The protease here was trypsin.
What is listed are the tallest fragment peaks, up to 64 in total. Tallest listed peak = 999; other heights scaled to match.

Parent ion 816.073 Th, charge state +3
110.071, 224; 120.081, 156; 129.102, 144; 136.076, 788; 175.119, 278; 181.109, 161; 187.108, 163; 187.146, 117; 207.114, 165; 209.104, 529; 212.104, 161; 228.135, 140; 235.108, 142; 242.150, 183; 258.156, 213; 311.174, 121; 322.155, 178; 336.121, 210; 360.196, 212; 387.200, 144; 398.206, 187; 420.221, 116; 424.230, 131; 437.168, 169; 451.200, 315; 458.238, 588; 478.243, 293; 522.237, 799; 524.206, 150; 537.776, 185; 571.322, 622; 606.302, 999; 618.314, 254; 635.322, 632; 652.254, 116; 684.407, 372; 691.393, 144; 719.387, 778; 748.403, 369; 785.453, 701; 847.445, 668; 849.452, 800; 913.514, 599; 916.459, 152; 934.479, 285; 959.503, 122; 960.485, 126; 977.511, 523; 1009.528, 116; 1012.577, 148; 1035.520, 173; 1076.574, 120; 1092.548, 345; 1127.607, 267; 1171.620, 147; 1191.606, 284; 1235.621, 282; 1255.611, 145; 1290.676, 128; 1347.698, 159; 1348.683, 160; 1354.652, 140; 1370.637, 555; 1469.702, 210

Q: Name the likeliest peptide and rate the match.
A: HAPTAQIQSTGYDVQTLIAEM[+15.9949]R (prob. 99%)

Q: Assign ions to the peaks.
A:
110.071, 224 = H immonium; 120.081, 156 = none; 129.102, 144 = none; 136.076, 788 = Y immonium; 175.119, 278 = y1; 181.109, 161 = a2; 187.108, 163 = none; 187.146, 117 = none; 207.114, 165 = none; 209.104, 529 = b2; 212.104, 161 = none; 228.135, 140 = VQ internal; 235.108, 142 = none; 242.150, 183 = QI internal; 258.156, 213 = y2-CH4SO; 311.174, 121 = none; 322.155, 178 = y2; 336.121, 210 = GYD internal; 360.196, 212 = b7++; 387.200, 144 = y3-CH4SO; 398.206, 187 = PTAQ internal; 420.221, 116 = none; 424.230, 131 = b8++; 437.168, 169 = TGYD internal; 451.200, 315 = y3; 458.238, 588 = y4-CH4SO; 478.243, 293 = b5; 522.237, 799 = y4; 524.206, 150 = none; 537.776, 185 = b11-H2O++; 571.322, 622 = y5-CH4SO; 606.302, 999 = b6; 618.314, 254 = none; 635.322, 632 = y5; 652.254, 116 = none; 684.407, 372 = y6-CH4SO; 691.393, 144 = a7; 719.387, 778 = b7; 748.403, 369 = y6; 785.453, 701 = y7-CH4SO; 847.445, 668 = b8; 849.452, 800 = y7; 913.514, 599 = y8-CH4SO; 916.459, 152 = b9-H2O; 934.479, 285 = b9; 959.503, 122 = y8-H2O; 960.485, 126 = y8-NH3; 977.511, 523 = y8; 1009.528, 116 = none; 1012.577, 148 = y9-CH4SO; 1035.520, 173 = b10; 1076.574, 120 = y9; 1092.548, 345 = b11; 1127.607, 267 = y10-CH4SO; 1171.620, 147 = none; 1191.606, 284 = y10; 1235.621, 282 = none; 1255.611, 145 = b12; 1290.676, 128 = y11-CH4SO; 1347.698, 159 = y12-CH4SO; 1348.683, 160 = none; 1354.652, 140 = none; 1370.637, 555 = b13; 1469.702, 210 = b14

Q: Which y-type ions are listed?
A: y1, y2, y3, y4, y5, y6, y7, y8, y9 and y10.

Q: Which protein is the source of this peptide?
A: Ergic53, isoform A (ergic53, Q9V3A8), residues 422 to 443.